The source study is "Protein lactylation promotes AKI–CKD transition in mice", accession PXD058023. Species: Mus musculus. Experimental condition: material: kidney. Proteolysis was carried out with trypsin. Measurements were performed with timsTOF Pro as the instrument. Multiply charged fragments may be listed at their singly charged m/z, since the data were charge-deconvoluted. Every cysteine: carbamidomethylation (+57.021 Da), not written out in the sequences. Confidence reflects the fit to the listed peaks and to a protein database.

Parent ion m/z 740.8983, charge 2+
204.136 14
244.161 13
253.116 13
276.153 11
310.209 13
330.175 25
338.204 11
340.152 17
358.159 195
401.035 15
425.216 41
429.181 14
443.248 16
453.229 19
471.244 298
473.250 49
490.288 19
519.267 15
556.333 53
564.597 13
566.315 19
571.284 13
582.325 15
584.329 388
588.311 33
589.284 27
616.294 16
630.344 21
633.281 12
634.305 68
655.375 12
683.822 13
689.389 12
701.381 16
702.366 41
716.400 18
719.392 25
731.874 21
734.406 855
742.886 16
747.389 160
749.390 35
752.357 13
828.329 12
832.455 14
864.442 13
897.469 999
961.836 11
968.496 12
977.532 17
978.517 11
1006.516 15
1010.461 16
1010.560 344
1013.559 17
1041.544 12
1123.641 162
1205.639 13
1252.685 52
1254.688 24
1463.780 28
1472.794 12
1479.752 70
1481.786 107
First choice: DLELLYPFK[+86.0368]EK
Confidence: 90%
Lower-ranked matches: nothing close
Modifications: hydroxyisobutyrylation on K9; Molecular formula: C71H109N13O21; Error: -2.7 ppm; Bonds covered: 7 of 10; Protein match: Epoxide hydrolase 1 (Ephx1, Q9D379); Measured neutral mass: 1479.782 Da; Stretches of unproven order: D1-L2, P7-F8, E10-K11
Peaks accounted for: 276.153 y2, 340.152 b3-18, 358.159 b3, 443.248 a4, 453.229 b4-18, 471.244 b4, 490.288 y3, 556.333 a5, 566.315 b5-18, 584.329 b5, 716.400 y5-18, 719.392 a6, 734.406 y5, 747.389 b6, 897.469 y6, 1010.560 y7, 1123.641 y8, 1205.639 b9, 1252.685 y9